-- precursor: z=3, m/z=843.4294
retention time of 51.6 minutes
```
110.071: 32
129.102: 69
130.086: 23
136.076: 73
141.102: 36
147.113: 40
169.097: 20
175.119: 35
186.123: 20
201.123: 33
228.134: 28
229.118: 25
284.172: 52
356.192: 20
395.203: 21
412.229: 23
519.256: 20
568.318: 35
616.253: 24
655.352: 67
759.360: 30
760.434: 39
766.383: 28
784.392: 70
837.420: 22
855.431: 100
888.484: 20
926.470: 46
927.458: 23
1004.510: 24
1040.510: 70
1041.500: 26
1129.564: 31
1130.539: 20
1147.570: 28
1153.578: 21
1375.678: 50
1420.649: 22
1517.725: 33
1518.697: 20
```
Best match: KIYQNIQDGSLDLNAAESGVQHK
Chance of being right: 99%
Could also be: none
Formula: C108H174N32O38; Explained intensity: 78%; Bond coverage: 13 of 22; Source protein: Ras-related protein Rab-14 (RAB14, P61106); Order taken from the database: K1-I6, D8-S10, L11-D12, G19-V20
Fragment matches:
| m/z | ion |
|---|---|
| 110.071 | immonium H |
| 129.102 | y1-H2O |
| 130.086 | y1-NH3 |
| 136.076 | immonium Y |
| 147.113 | y1 |
| 201.123 | internal SL |
| 228.134 | internal NI |
| 229.118 | internal LD |
| 284.172 | y2 |
| 356.192 | internal QNI |
| 395.203 | y3-NH3 |
| 412.229 | y3 |
| 519.256 | internal IYQN |
| 568.318 | y5 |
| 655.352 | y6 |
| 760.434 | b6 |
| 766.383 | y7-H2O |
| 784.392 | y7 |
| 837.420 | b15²⁺ |
| 855.431 | y8 |
| 888.484 | b7 |
| 926.470 | y9 |
| 1040.510 | y10 |
| 1129.564 | b10-H2O |
| 1130.539 | b10-NH3 |
| 1147.570 | b10 |
| 1153.578 | y11 |
| 1375.678 | b12 |

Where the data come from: The sample originates from Homo sapiens. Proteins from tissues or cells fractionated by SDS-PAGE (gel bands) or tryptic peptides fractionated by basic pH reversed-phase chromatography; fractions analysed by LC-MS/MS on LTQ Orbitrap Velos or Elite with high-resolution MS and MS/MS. Sample details: clinical group: histologically normal; time: adult; material: B cells; extract: basic reversed-phase peptide fractionation; method: basic reversed-phase fractionation, LTQ Orbitrap Elite; fraction: 06. The proteins underwent trypsin digestion. Fragmented using HCD.